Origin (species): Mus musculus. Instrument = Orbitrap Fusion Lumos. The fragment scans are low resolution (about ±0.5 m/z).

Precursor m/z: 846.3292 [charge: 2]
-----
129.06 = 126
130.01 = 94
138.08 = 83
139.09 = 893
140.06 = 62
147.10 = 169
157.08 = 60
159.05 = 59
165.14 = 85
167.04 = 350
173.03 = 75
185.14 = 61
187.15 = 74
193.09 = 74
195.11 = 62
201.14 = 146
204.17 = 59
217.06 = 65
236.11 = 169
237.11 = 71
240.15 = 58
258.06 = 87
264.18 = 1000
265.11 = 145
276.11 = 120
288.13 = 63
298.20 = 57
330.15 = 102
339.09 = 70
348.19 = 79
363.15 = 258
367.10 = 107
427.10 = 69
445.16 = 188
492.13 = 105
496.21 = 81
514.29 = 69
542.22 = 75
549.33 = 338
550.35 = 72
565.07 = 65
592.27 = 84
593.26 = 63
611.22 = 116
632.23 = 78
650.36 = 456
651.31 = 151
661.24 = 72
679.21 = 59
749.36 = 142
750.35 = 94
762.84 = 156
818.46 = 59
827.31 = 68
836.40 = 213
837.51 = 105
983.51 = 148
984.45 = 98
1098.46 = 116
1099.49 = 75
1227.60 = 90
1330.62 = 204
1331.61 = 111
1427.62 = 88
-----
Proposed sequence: S[Phospho]PPCEDFSVTGESEK - confident, 99%
Modifications: phosphorylation on S1
Precursor error: +0.3 ppm
Species: Mus musculus
Measured neutral mass: 1690.644 Da
Residues whose order the peaks leave open: none
Fragment matches: 147.10: y1; 276.11: y2; 363.15: y3; 492.13: y4; 549.33: y5; 650.36: y6; 749.36: y7; 836.40: y8; 983.51: y9; 1098.46: y10; 1227.60: y11; 1330.62: y12; 1427.62: y13; 762.84: y14^2; 129.06: y1-18; 258.06: y2-18; 632.23: y6-18; 818.46: y8-18; 167.04: b2-98; 264.18: b3-98; 367.10: b4-98; 496.21: b5-98; 611.22: b6-98; 550.35: y5 isotope; 651.31: y6 isotope; 984.45: y9 isotope; 1099.49: y10 isotope; 1331.61: y12 isotope